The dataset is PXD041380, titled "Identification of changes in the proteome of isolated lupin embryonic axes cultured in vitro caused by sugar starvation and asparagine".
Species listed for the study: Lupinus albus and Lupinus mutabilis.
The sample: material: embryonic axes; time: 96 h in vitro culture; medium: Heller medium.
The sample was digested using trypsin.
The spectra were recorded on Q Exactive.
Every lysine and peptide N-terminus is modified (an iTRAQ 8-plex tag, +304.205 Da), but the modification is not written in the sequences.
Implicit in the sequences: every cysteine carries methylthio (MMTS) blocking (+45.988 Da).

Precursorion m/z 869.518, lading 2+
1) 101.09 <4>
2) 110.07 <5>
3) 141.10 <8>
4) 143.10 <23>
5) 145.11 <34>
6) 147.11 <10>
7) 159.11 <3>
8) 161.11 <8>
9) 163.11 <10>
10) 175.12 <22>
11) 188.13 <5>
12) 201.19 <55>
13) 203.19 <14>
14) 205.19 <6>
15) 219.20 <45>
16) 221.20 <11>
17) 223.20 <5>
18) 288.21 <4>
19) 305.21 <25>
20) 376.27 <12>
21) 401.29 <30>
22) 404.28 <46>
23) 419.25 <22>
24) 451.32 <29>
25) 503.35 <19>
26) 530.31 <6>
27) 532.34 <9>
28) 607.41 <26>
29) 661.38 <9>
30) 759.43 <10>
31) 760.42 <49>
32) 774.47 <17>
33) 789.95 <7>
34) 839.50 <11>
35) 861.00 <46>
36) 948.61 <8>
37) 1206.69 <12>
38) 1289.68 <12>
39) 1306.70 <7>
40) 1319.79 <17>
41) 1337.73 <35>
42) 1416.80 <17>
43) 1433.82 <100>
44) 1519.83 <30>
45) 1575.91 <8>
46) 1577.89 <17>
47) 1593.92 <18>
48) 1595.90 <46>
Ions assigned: 175.12 y1+; 288.21 y2+; 401.29 y3+; 948.61 y5+; 1206.69 y7+; 1319.79 y8+; 419.25 b1+; 532.34 b2+; 661.38 b3+; 1337.73 b6+; 1433.82 b7-NH3+; 861.00 precursor-NH3++; 305.21 cleaved tag
Suggested sequence: NLEEKDIIR
Conf.: 0.99
Calculated mass: 1737.0246 Da | Share of listed intensity explained: 35% | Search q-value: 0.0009 | Residues the ladder does not order: K5-D6